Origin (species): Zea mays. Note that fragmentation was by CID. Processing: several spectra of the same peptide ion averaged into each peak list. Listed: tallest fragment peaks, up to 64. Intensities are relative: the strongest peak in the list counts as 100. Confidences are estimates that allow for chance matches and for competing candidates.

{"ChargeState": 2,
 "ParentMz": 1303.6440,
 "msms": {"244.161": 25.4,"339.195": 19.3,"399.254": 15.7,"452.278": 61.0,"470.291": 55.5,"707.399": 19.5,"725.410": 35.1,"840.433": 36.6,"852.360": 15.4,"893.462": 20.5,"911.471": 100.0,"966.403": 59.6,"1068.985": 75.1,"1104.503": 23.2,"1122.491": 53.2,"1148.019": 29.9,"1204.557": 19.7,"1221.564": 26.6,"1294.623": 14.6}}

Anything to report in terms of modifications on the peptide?
No reportable modification.

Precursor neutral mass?
The calculation (m/z − 1.00728) × 2 returns 2605.273 Da.

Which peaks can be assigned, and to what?
y2 +PK = 244.161; y7 = 852.360; y8 +N = 966.403; y10 +GV = 1122.491; y11 +V = 1221.564; y20++ = 1068.985; y21++ +A = 1104.503; y22++ +S = 1148.019; y23++ +I = 1204.557; b4 = 399.254; b5 +A = 470.291; b8 +PSA = 725.410; b9 +D = 840.433; b10 +A = 911.471; b5-H2O = 452.278; b8-H2O = 707.399; b10-H2O = 893.462; precursor-H2O++ = 1294.623

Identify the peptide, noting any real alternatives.
- VVISAPSADAPMFVVGVNENSYDPK 99%